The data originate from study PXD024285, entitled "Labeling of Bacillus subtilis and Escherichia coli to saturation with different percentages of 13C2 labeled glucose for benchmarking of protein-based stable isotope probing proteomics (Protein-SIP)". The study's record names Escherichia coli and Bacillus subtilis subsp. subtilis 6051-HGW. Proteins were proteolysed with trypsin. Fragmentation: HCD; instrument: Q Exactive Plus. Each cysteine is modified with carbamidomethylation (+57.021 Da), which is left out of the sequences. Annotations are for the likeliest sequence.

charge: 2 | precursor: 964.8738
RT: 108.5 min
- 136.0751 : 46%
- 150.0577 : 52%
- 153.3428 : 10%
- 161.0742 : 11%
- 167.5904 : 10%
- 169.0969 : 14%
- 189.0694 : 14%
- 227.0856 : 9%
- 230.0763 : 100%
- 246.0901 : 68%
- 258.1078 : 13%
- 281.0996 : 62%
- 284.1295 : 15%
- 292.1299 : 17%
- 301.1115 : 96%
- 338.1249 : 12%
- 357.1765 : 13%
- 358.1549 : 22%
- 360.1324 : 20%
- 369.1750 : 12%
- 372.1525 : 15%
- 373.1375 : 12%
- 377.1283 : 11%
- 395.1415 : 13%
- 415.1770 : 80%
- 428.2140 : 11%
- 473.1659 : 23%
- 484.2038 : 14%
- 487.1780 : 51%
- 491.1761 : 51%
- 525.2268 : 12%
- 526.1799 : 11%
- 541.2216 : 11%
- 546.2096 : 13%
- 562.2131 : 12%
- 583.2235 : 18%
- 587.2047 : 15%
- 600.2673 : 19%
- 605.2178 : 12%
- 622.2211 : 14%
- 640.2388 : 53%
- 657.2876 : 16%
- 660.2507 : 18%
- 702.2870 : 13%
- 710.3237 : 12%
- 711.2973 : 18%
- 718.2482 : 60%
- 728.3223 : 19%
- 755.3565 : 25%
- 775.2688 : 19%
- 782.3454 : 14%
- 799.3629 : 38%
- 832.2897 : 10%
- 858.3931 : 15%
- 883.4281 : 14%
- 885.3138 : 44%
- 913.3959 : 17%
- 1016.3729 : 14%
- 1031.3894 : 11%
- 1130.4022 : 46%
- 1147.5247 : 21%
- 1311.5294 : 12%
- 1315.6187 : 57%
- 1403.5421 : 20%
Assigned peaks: y1+ at 150.0577, y2+ at 281.0996, y3+ at 338.1249, y4+ at 395.1415, y5+ at 526.1799, y10+ at 885.3138, y13+ at 1130.4022, b2+ at 230.0763, b3+ at 301.1115, b4+ at 372.1525, b5+ at 487.1780, b6+ at 600.2673, b7+ at 657.2876, b8+ at 728.3223, b9+ at 799.3629, b11+ at 913.3959, b17+ at 1403.5421, b8-H2O+ at 710.3237, b8-NH3+ at 711.2973, b9-NH3+ at 782.3454, internal GM-CO at 161.0742, internal GM at 189.0694, internal GGM at 246.0901, internal DAA at 258.1078, internal ADLG at 357.1765, internal DAAD at 373.1375
Sequence: NDAADLGAAGGMGGMGGMGGMM (99%)
PTMs: none
Formula: C73H121N23O28S5
Theoretical neutral mass: 1927.7355 Da
Error: -1.3 ppm
Protein: Chaperonin GroEL (groEL, P0A6F7)
Precursor neutral mass: 1927.733 Da